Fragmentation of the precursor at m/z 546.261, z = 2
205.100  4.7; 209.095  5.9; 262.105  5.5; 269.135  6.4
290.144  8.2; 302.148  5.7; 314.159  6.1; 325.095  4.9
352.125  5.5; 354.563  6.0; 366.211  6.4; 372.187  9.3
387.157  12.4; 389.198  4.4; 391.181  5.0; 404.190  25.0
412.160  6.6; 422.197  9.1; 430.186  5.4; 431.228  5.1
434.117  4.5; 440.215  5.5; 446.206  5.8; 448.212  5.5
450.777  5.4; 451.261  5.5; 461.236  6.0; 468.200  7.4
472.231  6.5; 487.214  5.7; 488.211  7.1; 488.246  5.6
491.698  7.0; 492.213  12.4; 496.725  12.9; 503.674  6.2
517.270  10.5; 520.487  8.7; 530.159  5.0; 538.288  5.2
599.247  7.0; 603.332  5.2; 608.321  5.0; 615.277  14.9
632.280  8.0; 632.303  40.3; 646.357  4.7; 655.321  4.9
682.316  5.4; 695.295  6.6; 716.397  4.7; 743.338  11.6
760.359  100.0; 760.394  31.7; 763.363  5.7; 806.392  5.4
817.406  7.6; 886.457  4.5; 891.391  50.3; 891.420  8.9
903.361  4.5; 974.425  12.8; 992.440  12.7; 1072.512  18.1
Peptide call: VAQM(+15.99)EGEGVR
P(correct): 90%
Next best: none
Chemical formula: C43H74N14O17S
Monoisotopic mass: 1090.5077 Da
Explained intensity: 10%
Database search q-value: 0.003
Source protein: GltD, glutamate synthase, small subunit (gltD, Q57A28)
Protein positions: 202-211
Protein's organism: Brucella abortus
Precursor neutral mass: 1090.507 Da
Stretches of unproven order: A2-M4, E7-R10
Peak labels:
205.100  4.7 "?"; 209.095  5.9 "?"; 262.105  5.5 "?"; 269.135  6.4 "?"
290.144  8.2 "?"; 302.148  5.7 "?"; 314.159  6.1 "?"; 325.095  4.9 "?"
352.125  5.5 "?"; 354.563  6.0 "?"; 366.211  6.4 "?"; 372.187  9.3 "?"
387.157  12.4 "?"; 389.198  4.4 "?"; 391.181  5.0 "?"; 404.190  25.0 "?"
412.160  6.6 "?"; 422.197  9.1 "?"; 430.186  5.4 "?"; 431.228  5.1 "?"
434.117  4.5 "?"; 440.215  5.5 "?"; 446.206  5.8 "b4"; 448.212  5.5 "?"
450.777  5.4 "?"; 451.261  5.5 "?"; 461.236  6.0 "?"; 468.200  7.4 "?"
472.231  6.5 "?"; 487.214  5.7 "?"; 488.211  7.1 "y9-NH3++"; 488.246  5.6 "?"
491.698  7.0 "?"; 492.213  12.4 "?"; 496.725  12.9 "y9++"; 503.674  6.2 "?"
517.270  10.5 "y5"; 520.487  8.7 "?"; 530.159  5.0 "?"; 538.288  5.2 "?"
599.247  7.0 "?"; 603.332  5.2 "?"; 608.321  5.0 "?"; 615.277  14.9 "?"
632.280  8.0 "b6"; 632.303  40.3 "?"; 646.357  4.7 "?"; 655.321  4.9 "?"
682.316  5.4 "?"; 695.295  6.6 "?"; 716.397  4.7 "?"; 743.338  11.6 "?"
760.359  100.0 "?"; 760.394  31.7 "?"; 763.363  5.7 "?"; 806.392  5.4 "?"
817.406  7.6 "?"; 886.457  4.5 "?"; 891.391  50.3 "?"; 891.420  8.9 "?"
903.361  4.5 "?"; 974.425  12.8 "y9-H2O"; 992.440  12.7 "y9"; 1072.512  18.1 "?"

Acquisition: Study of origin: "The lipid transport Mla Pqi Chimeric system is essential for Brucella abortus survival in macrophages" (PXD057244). Taxonomy: Brucella abortus. Recorded for this sample: material: cell lysate; extract: Strep-tag affinity pull-down of MpcA (MagStrep XT beads). The digestion used trypsin. Instrument: timsTOF Pro.